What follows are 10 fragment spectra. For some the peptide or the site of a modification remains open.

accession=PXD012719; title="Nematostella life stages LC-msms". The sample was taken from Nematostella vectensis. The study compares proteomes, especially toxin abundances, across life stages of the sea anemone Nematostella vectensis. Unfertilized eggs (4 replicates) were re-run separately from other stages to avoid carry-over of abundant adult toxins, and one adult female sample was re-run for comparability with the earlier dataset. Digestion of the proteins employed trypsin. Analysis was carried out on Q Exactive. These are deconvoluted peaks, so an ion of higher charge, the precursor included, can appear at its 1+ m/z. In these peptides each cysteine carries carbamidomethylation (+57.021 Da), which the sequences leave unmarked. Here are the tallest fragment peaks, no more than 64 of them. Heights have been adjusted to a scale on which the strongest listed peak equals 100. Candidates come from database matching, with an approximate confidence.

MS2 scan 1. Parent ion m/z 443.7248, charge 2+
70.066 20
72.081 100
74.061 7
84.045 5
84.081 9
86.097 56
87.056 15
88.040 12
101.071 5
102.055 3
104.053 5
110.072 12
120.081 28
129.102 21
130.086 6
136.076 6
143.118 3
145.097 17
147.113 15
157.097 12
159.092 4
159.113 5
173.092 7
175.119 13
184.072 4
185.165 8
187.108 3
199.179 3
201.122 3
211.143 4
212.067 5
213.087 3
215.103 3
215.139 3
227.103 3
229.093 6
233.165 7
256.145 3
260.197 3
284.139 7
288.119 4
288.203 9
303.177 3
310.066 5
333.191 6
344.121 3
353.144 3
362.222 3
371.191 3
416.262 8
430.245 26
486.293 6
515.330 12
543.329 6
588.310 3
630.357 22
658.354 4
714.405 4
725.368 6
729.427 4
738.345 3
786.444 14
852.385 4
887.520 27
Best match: NNDLPWK
Match probability: 0.95
Formula: C40H59N11O12
Protein's organism: Nematostella vectensis
Precursor neutral mass: 885.435 Da
Interpreted peaks:
imm P: 70.066
imm K-17: 84.081
imm L/I: 86.097
a1: 87.056
imm D: 88.040
y1-18: 129.102
y1-17: 130.086
y1: 147.113
imm W: 159.092
b2-17: 212.067
b2: 229.093
y2: 333.191
b3: 344.121
y3: 430.245
y4: 543.329
y5: 658.354

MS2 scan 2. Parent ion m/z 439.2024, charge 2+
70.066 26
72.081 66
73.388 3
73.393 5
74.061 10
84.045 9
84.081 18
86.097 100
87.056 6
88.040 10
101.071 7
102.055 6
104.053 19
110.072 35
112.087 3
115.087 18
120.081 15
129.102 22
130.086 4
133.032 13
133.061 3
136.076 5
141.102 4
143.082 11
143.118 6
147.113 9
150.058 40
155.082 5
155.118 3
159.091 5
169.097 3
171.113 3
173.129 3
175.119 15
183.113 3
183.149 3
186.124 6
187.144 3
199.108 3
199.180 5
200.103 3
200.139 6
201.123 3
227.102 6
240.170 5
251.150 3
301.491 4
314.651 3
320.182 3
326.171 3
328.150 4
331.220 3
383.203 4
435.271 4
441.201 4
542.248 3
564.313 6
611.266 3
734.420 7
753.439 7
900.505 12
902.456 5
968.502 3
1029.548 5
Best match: TPEVDSVM
Match probability: 0.85
Formula: C36H60N8O15S
Protein's organism: Nematostella vectensis
Precursor neutral mass: 876.390 Da
Interpreted peaks:
imm P: 70.066
imm V: 72.081
a1: 74.061
imm E-18: 84.045
imm D: 88.040
imm E: 102.055
imm M: 104.053
y1: 150.058
a2: 171.113
b2: 199.108
internal PEV: 326.171
b3: 328.150
internal PEVD: 441.201
b5: 542.248
b6-18: 611.266

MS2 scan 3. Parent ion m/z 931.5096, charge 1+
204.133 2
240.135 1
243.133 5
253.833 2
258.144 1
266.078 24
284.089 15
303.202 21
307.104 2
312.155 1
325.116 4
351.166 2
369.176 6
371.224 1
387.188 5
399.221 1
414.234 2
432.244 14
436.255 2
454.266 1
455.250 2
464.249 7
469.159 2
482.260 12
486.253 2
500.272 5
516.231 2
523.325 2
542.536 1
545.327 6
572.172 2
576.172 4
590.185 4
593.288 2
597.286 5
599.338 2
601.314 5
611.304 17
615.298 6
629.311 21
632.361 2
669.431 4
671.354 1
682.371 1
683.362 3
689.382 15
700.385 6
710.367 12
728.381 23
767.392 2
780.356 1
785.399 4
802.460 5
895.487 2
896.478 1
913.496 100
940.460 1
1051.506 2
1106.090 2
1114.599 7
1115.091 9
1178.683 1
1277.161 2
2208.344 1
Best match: ELGSLEVGK
Match probability: 0.99
Formula: C40H70N10O15
Precursor neutral mass: 930.502 Da
Interpreted peaks:
y2: 204.133
internal LGS-18: 240.135
b2: 243.133
internal LGS: 258.144
y3: 303.202
b4-18: 369.176
b4: 387.188
internal LEVG: 399.221
y4-18: 414.234
y4: 432.244
b5-18: 482.260
b5: 500.272
y5: 545.327
a6: 601.314
b6-18: 611.304
b6: 629.311
y6: 632.361
y7: 689.382
a7: 700.385
b7-18: 710.367
b7: 728.381
b8-18: 767.392
b8: 785.399
y8: 802.460
precursor-18: 913.496

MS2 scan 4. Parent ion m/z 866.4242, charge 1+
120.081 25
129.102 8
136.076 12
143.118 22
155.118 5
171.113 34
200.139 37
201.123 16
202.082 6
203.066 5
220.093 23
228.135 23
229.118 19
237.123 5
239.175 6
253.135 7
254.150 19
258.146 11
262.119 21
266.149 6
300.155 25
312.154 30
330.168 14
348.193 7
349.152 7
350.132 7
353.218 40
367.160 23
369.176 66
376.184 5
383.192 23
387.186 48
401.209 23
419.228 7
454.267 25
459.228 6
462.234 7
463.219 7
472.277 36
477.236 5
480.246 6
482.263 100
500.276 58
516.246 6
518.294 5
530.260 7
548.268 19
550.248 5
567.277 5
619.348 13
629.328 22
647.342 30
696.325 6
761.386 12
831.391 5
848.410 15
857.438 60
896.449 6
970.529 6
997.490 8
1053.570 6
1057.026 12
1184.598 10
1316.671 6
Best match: AVESLFNS
Match probability: 0.99
Formula: C38H59N9O14
Protein's organism: Nematostella vectensis
Precursor neutral mass: 865.417 Da
Interpreted peaks:
imm F: 120.081
a2: 143.118
b2: 171.113
internal SL: 201.123
y2-18: 202.082
y2: 220.093
internal VE: 229.118
internal FN: 262.119
b3: 300.155
internal ESL-18: 312.154
internal ESL: 330.168
internal SLF: 348.193
y3-18: 349.152
y3: 367.160
b4-18: 369.176
b4: 387.186
y4-18: 462.234
y4-17: 463.219
a5: 472.277
internal ESLF: 477.236
y4: 480.246
b5-18: 482.263
b5: 500.276
y5-17: 550.248
y5: 567.277
a6: 619.348
b6-18: 629.328
b6: 647.342
y6: 696.325
b7: 761.386
precursor-18: 848.410

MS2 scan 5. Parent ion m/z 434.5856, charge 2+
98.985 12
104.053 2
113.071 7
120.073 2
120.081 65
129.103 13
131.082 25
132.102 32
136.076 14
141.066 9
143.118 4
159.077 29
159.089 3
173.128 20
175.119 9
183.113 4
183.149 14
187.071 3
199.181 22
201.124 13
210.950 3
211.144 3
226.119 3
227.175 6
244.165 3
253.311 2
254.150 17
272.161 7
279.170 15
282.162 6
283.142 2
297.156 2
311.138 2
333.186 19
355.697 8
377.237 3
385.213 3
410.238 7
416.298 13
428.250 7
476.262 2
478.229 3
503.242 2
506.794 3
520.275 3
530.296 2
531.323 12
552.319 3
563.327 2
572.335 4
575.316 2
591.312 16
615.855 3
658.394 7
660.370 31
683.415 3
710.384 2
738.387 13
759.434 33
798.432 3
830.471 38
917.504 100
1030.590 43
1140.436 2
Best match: no reliable match
Precursor neutral mass: 867.157 Da

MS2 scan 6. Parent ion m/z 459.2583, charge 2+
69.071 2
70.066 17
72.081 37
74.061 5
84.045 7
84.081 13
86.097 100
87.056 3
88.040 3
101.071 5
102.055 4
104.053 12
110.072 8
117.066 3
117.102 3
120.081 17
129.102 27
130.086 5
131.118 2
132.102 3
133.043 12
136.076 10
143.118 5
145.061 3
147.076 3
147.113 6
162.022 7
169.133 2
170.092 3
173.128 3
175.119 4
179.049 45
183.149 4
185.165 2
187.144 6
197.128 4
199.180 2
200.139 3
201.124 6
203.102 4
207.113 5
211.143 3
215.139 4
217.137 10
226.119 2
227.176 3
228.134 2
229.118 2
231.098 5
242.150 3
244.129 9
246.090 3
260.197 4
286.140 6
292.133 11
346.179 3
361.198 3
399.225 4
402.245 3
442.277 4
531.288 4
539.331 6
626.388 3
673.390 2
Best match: unknown
Precursor neutral mass: 916.502 Da

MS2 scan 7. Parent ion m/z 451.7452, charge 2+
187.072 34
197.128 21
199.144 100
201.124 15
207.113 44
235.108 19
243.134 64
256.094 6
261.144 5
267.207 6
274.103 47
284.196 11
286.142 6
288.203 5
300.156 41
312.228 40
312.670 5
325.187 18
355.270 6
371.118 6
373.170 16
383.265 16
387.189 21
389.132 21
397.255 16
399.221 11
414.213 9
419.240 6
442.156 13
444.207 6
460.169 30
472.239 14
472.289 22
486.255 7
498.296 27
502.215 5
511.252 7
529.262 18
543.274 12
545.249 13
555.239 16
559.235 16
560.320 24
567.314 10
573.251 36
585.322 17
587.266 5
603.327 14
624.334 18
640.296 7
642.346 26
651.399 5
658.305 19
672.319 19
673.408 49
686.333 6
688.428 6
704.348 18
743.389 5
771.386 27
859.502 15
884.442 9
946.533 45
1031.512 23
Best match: VVIADSGEL
Match probability: 0.90
Formula: C39H67N9O15
Protein's organism: Nematostella vectensis
Precursor neutral mass: 901.476 Da
Interpreted peaks:
b2: 199.144
y2-18: 243.134
internal ADS-18: 256.094
y2: 261.144
internal ADS: 274.103
internal VIA: 284.196
y3-18: 300.156
b3: 312.228
a4: 355.270
b4: 383.265
y4-18: 387.189
internal DSGE: 389.132
internal VIAD: 399.221
b5: 498.296
y5-18: 502.215
b6-18: 567.314
y6-18: 573.251
b6: 585.322
b7-18: 624.334
b7: 642.346
y7-18: 686.333
y7: 704.348
a8: 743.389
b8: 771.386

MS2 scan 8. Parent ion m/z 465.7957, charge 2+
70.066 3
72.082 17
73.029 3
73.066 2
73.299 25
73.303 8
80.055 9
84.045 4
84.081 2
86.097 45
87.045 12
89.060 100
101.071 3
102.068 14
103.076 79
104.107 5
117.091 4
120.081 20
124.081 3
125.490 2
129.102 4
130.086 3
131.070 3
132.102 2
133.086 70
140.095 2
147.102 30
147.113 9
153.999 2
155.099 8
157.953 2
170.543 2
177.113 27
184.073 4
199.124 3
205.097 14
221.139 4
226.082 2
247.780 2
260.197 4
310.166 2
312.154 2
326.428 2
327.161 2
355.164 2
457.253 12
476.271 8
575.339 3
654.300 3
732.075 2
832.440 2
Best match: unknown
Precursor neutral mass: 929.577 Da

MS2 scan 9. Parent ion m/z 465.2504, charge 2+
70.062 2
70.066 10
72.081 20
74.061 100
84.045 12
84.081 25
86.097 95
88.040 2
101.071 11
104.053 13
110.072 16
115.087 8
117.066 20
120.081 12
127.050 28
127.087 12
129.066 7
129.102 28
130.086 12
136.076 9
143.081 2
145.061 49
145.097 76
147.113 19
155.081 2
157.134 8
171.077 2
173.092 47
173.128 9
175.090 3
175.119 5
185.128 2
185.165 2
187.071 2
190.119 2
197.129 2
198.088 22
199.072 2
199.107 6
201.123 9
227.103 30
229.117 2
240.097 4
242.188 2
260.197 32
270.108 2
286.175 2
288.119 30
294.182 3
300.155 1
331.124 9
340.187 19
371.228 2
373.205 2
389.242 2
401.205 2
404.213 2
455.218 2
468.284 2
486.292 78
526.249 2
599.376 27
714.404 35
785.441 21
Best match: no reliable match
Precursor neutral mass: 928.486 Da

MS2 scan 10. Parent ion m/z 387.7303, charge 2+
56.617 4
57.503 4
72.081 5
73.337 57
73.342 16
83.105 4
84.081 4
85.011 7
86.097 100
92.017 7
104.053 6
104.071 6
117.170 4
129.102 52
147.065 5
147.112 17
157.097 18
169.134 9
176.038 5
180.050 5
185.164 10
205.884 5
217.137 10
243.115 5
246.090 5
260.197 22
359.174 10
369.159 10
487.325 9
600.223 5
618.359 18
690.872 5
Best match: none found
Precursor neutral mass: 773.446 Da